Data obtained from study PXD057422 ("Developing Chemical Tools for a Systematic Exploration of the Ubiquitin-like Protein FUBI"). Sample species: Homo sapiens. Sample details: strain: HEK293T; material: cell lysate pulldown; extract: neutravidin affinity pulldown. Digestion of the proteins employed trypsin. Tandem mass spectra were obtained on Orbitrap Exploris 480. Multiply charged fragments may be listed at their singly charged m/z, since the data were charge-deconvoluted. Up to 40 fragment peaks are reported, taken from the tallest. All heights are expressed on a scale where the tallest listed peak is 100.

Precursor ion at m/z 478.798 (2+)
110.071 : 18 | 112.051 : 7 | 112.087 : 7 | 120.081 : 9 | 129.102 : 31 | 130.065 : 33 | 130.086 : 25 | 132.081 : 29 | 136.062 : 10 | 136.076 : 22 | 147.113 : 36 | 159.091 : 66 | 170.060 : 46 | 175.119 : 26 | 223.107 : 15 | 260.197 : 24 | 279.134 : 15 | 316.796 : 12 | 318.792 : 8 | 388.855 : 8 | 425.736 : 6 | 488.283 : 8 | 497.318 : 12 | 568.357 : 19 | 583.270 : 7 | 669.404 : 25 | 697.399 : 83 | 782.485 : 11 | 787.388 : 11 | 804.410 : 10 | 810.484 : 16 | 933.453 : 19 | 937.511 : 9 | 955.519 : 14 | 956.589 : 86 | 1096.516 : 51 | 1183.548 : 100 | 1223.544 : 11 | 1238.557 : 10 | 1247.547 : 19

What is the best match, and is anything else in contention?
RVLQAELK 98%

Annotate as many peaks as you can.
147.113 (y1), 260.197 (y2), 497.318 (b4), 568.357 (b5), 697.399 (b6), 810.484 (b7), 129.102 (y1-H2O), 130.086 (y1-NH3), 669.404 (a6), 782.485 (a7), 956.589 (prec), 112.087 (Imm-R-NH3)

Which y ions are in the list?
y1 and y2.